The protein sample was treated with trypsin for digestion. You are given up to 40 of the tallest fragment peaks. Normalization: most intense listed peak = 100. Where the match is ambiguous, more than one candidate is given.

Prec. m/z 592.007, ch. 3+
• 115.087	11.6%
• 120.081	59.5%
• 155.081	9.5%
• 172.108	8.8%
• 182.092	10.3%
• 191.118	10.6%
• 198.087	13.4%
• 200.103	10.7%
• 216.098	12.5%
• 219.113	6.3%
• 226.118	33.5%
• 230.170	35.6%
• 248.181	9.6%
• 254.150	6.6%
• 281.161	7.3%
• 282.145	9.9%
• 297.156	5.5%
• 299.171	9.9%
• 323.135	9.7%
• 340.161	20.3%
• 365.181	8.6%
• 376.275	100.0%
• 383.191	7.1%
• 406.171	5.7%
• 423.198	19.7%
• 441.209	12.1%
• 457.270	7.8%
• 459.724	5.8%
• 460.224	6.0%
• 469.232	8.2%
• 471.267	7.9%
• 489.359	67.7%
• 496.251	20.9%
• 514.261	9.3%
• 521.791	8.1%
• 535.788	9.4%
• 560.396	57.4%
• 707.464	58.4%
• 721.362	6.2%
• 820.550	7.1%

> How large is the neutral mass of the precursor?
1772.999 Da, where the mass equals 3 times (m/z − 1.00728).

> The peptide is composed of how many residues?
It has 14 residues.

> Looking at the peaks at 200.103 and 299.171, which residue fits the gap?
Observed 99.068, residue mass 99.068, matched to valine (V).

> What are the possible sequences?
#1 QAVTNPQNTLFAIK(+229.16)	99%

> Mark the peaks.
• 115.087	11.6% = unassigned
• 120.081	59.5% = immonium F
• 155.081	9.5% = unassigned
• 172.108	8.8% = a2
• 182.092	10.3% = b2-H2O
• 191.118	10.6% = internal FA-CO
• 198.087	13.4% = internal TN-H2O
• 200.103	10.7% = b2
• 216.098	12.5% = internal TN
• 219.113	6.3% = internal FA
• 226.118	33.5% = internal PQ
• 230.170	35.6% = whole tag
• 248.181	9.6% = unassigned
• 254.150	6.6% = unassigned
• 281.161	7.3% = b3-H2O
• 282.145	9.9% = b3-NH3
• 297.156	5.5% = unassigned
• 299.171	9.9% = b3
• 323.135	9.7% = unassigned
• 340.161	20.3% = internal NPQ
• 365.181	8.6% = unassigned
• 376.275	100.0% = y1
• 383.191	7.1% = b4-NH3
• 406.171	5.7% = unassigned
• 423.198	19.7% = unassigned
• 441.209	12.1% = internal TNPQ
• 457.270	7.8% = unassigned
• 459.724	5.8% = unassigned
• 460.224	6.0% = unassigned
• 469.232	8.2% = unassigned
• 471.267	7.9% = unassigned
• 489.359	67.7% = y2
• 496.251	20.9% = b5-H2O
• 514.261	9.3% = b5
• 521.791	8.1% = unassigned
• 535.788	9.4% = unassigned
• 560.396	57.4% = y3
• 707.464	58.4% = y4
• 721.362	6.2% = b7-H2O
• 820.550	7.1% = y5

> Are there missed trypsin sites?
The peptide contains none.

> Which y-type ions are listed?
y1, y2, y3, y4 and y5.

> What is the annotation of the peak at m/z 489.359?
Identity of m/z 489.359: y2 - the last 2 residues (IK), charge 1+.